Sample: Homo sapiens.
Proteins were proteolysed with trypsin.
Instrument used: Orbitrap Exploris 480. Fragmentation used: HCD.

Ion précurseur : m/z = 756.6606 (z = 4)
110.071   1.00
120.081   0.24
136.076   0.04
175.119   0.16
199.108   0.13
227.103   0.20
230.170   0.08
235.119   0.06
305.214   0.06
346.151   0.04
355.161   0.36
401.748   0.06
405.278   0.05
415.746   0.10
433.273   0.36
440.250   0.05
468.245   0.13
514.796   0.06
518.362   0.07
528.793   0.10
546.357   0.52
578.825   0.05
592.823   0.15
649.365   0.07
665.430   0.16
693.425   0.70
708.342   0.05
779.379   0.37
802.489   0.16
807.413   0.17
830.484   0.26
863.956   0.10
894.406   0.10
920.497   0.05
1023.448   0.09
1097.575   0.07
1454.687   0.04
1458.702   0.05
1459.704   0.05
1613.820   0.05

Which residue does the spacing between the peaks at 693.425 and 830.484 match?
With a residue mass of 137.059, histidine (H) matches the gap of 137.059.

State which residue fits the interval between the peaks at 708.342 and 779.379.
Taking the difference yields 71.037, in agreement with alanine (A), residue mass 71.037.

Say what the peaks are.
110.071 imm(H), 693.425 b3, 546.357 b2, 779.379 y7, 355.161 internal PEQ, 433.273 b1, 830.484 b4, 120.081 imm(F), 227.103 internal PE, 807.413 y12++, 802.489 a4, 665.430 a3, 175.119 y1, 592.823 b7++, 468.245 internal PEQL, 199.108 internal PE-CO, 894.406 y8, 415.746 b4++, 528.793 b6++, 863.956 y13++, 1023.448 y9, 1097.575 y17++, 649.365 b8++, 518.362 a2, 235.119 internal HP, 305.214 cleaved tag, 920.497 y14++, 405.278 a1, 708.342 y6, 1613.820 y12, 136.076 imm(Y)

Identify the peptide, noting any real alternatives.
(+304.21)-QLFHPEQLITGK(+304.21)EDAANNYAR
Assignment confidence: 99%
Also possible: n/a